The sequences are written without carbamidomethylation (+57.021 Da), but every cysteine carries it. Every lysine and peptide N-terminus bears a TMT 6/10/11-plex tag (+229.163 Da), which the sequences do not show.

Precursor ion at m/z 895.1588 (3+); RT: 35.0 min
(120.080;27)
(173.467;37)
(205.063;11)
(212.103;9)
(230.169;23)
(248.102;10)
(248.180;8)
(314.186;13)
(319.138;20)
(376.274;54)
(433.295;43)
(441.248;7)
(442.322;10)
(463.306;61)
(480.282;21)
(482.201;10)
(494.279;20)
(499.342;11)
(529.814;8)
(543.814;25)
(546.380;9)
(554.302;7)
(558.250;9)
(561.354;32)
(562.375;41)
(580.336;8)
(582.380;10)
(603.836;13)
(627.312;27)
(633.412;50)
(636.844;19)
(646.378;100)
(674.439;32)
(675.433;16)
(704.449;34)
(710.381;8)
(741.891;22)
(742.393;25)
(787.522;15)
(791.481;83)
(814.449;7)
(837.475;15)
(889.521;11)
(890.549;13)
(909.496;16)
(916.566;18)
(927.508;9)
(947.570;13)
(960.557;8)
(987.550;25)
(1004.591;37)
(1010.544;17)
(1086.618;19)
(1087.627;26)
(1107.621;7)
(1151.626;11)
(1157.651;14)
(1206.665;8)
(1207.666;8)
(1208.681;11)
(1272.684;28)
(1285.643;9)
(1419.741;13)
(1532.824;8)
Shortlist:
#1 VLGM[Oxidation]PPFVADFLM[Oxidation]GGVSAAVSK, firm
PTMs: oxidation on M4 and oxidation on M13
Chemical formula: C117[13C]8H201N25[15N]2O33S2
Mass error: +0.6 ppm
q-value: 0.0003
Protein: ADP/ATP translocase (CTHT_0015330, G0S1Y8)
Location: 9-30
Species: Chaetomium thermophilum
Annotation: y1 (376.274) | y2 (463.306) | y3 (562.375) | y4 (633.412) | y5 (704.449) | y6 (791.481) | y7 (890.549) | y8 (947.570) | y9 (1004.591) | y10 (1151.626) | b2 (442.322) | b3 (499.342) | b4 (646.378) | b7 (987.550) | b8 (1086.618) | b9 (1157.651) | b10 (1272.684) | b11 (1419.741) | b12 (1532.824) | y10-CH4SO (1087.627) | y18-H2O++ (1010.544) | b4-CH4SO (582.380) | b10-CH4SO (1208.681) | int. GM[Oxidation] (205.063) | int. PPFV (441.248) | int. PPFVAD (627.312) | imm(F) (120.080) | intact tag (230.169)

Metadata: The sample derives from Thermochaetoides thermophila. Conditions of this sample: strain: CGMCC 3.17990; material: mycelium; medium: CCM medium; time: 3 days growth; temperature: 30, 50 and 55 °C mixed in one TMT set; fraction: 8. Cleaved with trypsin. Instrument used: Q Exactive Plus. Fragmentation used: HCD.